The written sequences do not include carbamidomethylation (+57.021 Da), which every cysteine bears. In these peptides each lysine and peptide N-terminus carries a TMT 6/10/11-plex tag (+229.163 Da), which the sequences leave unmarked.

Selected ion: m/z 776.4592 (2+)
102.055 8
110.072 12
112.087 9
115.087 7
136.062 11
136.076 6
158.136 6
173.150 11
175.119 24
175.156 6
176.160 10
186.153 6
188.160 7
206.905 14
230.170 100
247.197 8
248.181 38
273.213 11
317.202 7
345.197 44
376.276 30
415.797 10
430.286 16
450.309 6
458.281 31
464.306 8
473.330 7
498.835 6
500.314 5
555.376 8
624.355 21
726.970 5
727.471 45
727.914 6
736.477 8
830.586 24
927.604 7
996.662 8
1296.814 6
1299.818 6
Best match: DLPS(+79.97)PKK
Conf.: 0.99
Other possibilities: n/a
Formula: C59[13C]12H122N12[15N]3O20P
Error: -0.2 ppm
Share of listed intensity explained: 57%
Cleavages seen: 4 of 6
Observed mass: 1550.904 Da
Order not fixed by the main ion series: P3-S4, P5-K6
Fragment ions:
102.055 8 unknown
110.072 12 unknown
112.087 9 unknown
115.087 7 unknown
136.062 11 unknown
136.076 6 unknown
158.136 6 unknown
173.150 11 unknown
175.119 24 unknown
175.156 6 unknown
176.160 10 unknown
186.153 6 unknown
188.160 7 unknown
206.905 14 unknown
230.170 100 intact tag
247.197 8 unknown
248.181 38 unknown
273.213 11 unknown
317.202 7 a1
345.197 44 b1
376.276 30 y1
415.797 10 unknown
430.286 16 a2
450.309 6 y4-98^2+
458.281 31 b2
464.306 8 unknown
473.330 7 unknown
498.835 6 y5-98^2+
500.314 5 unknown
555.376 8 y6-98^2+
624.355 21 b4-98
726.970 5 unknown
727.471 45 precursor-98^2+
727.914 6 unknown
736.477 8 unknown
830.586 24 y3
927.604 7 unknown
996.662 8 y5-98
1296.814 6 unknown
1299.818 6 unknown

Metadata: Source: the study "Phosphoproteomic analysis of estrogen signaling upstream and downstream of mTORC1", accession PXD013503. Source species: Homo sapiens. The study examines how estrogen signaling in breast cancer cells acts upstream and downstream of mTORC1 by comparing phosphoproteomes of cells treated with estrogen alone or with estrogen plus the mTOR inhibitor rapamycin. The samples were TMT-labelled and pooled, and each run holds all conditions mixed. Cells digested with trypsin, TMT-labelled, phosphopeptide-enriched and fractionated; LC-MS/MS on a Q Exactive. Conditions of this sample: strain: MCF-7; material: cells; mixed conditions: estrogen; estrogen plus rapamycin. Which instrument? Q Exactive.